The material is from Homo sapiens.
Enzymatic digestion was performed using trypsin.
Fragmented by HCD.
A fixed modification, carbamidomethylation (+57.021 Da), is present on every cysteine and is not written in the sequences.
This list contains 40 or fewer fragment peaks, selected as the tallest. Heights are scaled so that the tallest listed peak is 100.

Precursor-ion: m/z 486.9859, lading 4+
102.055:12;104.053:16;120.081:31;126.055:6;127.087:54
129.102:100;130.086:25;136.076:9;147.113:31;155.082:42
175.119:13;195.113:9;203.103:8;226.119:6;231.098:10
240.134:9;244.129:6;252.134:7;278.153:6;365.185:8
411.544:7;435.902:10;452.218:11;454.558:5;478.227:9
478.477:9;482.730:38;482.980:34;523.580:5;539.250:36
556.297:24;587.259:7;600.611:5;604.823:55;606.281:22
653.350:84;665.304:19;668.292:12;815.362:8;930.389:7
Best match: KTEEKGVDKDFESSSMK - 99%
Modified residues: none; Calculated monoisotopic mass: 1943.9146 Da; Backbone bonds with an ion: 11 of 16; From protein: E3 ubiquitin-protein ligase RBBP6 (RBBP6, Q7Z6E9); Position in protein: 1150-1166; Protein's organism: Homo sapiens
Assigned peaks:
* 102.055 = Imm-E
* 104.053 = Imm-M
* 120.081 = Imm-F
* 129.102 = y1-H2O
* 130.086 = y1-NH3
* 147.113 = y1
* 278.153 = y2
* 365.185 = y3
* 452.218 = y4
* 482.730 = p-NH3^4
* 482.980 = p-NH3^4+i
* 539.250 = y5
* 587.259 = y10^2
* 606.281 = y16^3
* 665.304 = y12^2
* 668.292 = y6
* 815.362 = y7
* 930.389 = y8